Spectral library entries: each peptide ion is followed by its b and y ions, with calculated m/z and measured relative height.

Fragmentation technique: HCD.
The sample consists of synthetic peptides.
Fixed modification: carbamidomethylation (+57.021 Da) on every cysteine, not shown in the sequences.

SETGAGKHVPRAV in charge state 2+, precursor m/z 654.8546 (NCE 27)
[217.082, 12](b(2))  [339.706, 5](y(6)^2)  [345.224, 6](y(3))  [432.264, 8](y(8)^2)  [442.277, 100](y(4))  [446.188, 9](b(5))  [467.783, 7](y(9)^2)  [496.293, 15](y(10)^2)
[503.210, 7](b(6))  [541.346, 26](y(5))  [546.817, 94](y(11)^2)  [560.797, 12](b(11)^2)  [596.315, 14](b(12)^2)  [631.305, 12](b(7))  [678.405, 68](y(6))  [768.363, 6](b(8))
[806.500, 7](y(7))  [863.521, 21](y(8))  [867.432, 65](b(9))  [991.580, 12](y(10))  [1092.627, 8](y(11))

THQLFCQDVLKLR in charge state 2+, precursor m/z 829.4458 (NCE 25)
[175.119, 22](y(1))  [239.114, 100](b(2))  [288.203, 8](y(2))  [367.172, 77](b(3))  [416.298, 11](y(3))  [480.257, 45](b(4))  [627.325, 32](b(5))  [628.450, 21](y(5))
[710.392, 99](y(11)^2)  [778.922, 34](y(12)^2)  [1031.567, 44](y(8))  [1129.510, 9](b(9))  [1178.635, 61](y(9))  [1291.719, 69](y(10))  [1419.778, 50](y(11))

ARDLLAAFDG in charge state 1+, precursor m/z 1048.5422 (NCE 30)
[228.146, 6](b(2))  [343.172, 17](b(3))  [456.257, 5](b(4))  [569.341, 5](b(5))  [640.378, 6](b(6))  [711.415, 5](b(7))  [858.483, 5](b(8))  [973.510, 100](b(9))

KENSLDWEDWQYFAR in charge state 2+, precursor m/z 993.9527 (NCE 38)
[175.119, 36](y(1))  [246.156, 11](y(2))  [258.145, 12](b(2))  [372.188, 8](b(3))  [393.224, 18](y(3))  [459.220, 6](b(4))  [556.288, 22](y(4))  [572.304, 6](b(5))
[684.346, 14](y(5))  [687.331, 11](b(6))  [870.426, 100](y(6))  [873.410, 2](b(7))  [985.453, 33](y(7))  [1002.453, 2](b(8))  [1114.495, 27](y(8))  [1117.480, 4](b(9))
[1300.575, 55](y(9))  [1303.559, 1](b(10))  [1415.601, 33](y(10))  [1431.618, 1](b(11))  [1528.686, 8](y(11))  [1615.718, 7](y(12))  [1729.760, 8](y(13))  [1858.803, 4](y(14))

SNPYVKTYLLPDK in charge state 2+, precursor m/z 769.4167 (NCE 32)
[147.113, 14](y(1))  [202.082, 24](b(2))  [262.140, 13](y(2))  [299.135, 8](b(3))  [359.193, 100](y(3))  [462.198, 13](b(4))  [472.277, 15](y(4))  [489.287, 2](y(8)^2)
[538.821, 1](y(9)^2)  [561.267, 7](b(5))  [585.361, 4](y(5))  [668.879, 71](y(11)^2)  [725.901, 3](y(12)^2)  [748.424, 6](y(6))  [790.409, 4](b(7))  [849.472, 18](y(7))
[953.473, 3](b(8))  [977.567, 25](y(8))  [1066.557, 5](b(9))  [1076.635, 17](y(9))  [1179.641, 5](b(10))  [1239.698, 7](y(10))  [1336.751, 11](y(11))

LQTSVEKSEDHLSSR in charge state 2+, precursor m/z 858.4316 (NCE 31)
[175.119, 9](y(1))  [242.150, 60](b(2))  [262.151, 6](y(2))  [343.198, 16](b(3))  [349.183, 22](y(3))  [430.230, 9](b(4))  [462.267, 15](y(4))  [529.298, 7](b(5))
[529.765, 10](y(9)^2)  [594.286, 8](y(10)^2)  [599.326, 100](y(5))  [627.802, 2](b(11)^2)  [643.820, 13](y(11)^2)  [658.341, 4](b(6))  [687.336, 33](y(12)^2)  [714.353, 23](y(6))
[737.860, 83](y(13)^2)  [786.436, 7](b(7))  [801.890, 22](y(14)^2)  [843.396, 25](y(7))  [873.468, 8](b(8))  [930.428, 90](y(8))  [1002.510, 4](b(9))  [1058.522, 55](y(9))
[1117.537, 30](b(10))  [1187.565, 70](y(10))  [1254.596, 5](b(11))  [1286.634, 30](y(11))  [1367.680, 10](b(12))  [1373.666, 26](y(12))  [1474.713, 63](y(13))  [1541.744, 4](b(14))

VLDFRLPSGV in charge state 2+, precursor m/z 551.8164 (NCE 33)
[118.086, 2](y(1))  [175.108, 4](y(2))  [213.160, 11](b(2))  [262.140, 1](y(3))  [328.187, 4](b(3))  [359.193, 9](y(4))  [472.277, 2](y(5))  [502.282, 1](y(9)^2)
[628.378, 5](y(6))  [631.356, 6](b(5))  [744.440, 5](b(6))  [775.446, 33](y(7))  [890.473, 100](y(8))  [928.525, 3](b(8))  [985.547, 5](b(9))  [1003.557, 21](y(9))